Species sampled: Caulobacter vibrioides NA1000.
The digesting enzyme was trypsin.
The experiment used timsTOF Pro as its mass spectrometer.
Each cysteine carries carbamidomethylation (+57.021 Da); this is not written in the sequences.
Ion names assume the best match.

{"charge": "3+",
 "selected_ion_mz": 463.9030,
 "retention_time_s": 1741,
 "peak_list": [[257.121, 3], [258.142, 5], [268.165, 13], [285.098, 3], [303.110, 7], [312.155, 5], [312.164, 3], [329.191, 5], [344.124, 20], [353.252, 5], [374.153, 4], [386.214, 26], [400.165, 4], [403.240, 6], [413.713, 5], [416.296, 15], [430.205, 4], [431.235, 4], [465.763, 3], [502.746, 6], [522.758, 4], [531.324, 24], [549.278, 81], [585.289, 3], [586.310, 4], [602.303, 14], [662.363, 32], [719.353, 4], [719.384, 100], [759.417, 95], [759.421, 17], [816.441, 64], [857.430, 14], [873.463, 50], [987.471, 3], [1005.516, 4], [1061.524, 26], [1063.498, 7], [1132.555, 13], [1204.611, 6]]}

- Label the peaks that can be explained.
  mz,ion
416.296,y3
531.324,y4
662.363,y5
759.417,y6
873.463,y7
502.746,y8^2
1061.524,y9
1132.555,y10
602.303,y11^2
258.142,b3
987.471,y8-17
522.758,y9-17^2
303.110,int GMN
344.124,int PMD
400.165,int GMNP

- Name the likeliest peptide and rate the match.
  SVAAGMNPMDLKR
Estimated confidence: 99%